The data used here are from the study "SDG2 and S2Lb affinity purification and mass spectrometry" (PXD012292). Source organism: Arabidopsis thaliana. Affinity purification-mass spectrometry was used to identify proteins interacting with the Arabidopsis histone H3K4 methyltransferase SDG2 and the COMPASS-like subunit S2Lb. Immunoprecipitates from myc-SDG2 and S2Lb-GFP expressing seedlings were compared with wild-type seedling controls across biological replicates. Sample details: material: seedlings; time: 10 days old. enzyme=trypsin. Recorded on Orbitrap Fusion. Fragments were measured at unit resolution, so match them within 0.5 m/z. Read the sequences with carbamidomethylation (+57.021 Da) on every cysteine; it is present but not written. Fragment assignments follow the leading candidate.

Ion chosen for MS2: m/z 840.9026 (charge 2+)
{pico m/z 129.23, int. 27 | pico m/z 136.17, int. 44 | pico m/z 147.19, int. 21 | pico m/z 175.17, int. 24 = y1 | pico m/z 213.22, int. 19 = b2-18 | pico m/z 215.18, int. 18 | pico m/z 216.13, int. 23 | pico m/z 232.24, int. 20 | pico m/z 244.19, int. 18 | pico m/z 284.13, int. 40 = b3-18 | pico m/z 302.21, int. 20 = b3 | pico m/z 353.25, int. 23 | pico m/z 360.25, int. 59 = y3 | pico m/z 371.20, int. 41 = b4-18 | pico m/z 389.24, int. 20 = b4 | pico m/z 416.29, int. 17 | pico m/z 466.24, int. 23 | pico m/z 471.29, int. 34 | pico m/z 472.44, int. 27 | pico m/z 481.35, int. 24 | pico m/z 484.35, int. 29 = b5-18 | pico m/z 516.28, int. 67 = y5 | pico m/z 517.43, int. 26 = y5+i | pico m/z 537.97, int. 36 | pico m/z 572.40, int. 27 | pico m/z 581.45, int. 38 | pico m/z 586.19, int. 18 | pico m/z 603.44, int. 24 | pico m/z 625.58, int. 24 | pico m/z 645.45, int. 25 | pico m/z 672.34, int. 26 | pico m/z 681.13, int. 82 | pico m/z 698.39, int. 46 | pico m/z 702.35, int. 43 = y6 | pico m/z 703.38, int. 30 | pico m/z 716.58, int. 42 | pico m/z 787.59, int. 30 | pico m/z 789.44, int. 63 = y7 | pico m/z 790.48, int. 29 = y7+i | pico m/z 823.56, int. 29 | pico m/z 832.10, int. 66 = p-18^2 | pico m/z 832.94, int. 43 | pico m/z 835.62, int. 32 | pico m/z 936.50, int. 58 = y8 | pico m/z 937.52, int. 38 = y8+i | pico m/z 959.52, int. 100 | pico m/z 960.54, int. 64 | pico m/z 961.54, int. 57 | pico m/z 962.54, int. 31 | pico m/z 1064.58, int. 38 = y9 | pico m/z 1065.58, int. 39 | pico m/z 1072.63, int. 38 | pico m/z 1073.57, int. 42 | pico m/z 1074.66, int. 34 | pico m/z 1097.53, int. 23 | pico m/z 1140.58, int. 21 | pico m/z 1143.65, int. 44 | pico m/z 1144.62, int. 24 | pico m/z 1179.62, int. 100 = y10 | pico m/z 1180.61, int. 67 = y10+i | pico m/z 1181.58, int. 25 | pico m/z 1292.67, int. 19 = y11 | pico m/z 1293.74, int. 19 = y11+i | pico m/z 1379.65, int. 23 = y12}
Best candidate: ETASIDQFSWGVANR (confident, 99%)
Mods: none
Precursor mass error: +0.2 ppm
Cleavages seen: 10 of 14
Observed mass: 1679.791 Da
Termini: one end was not made by the enzyme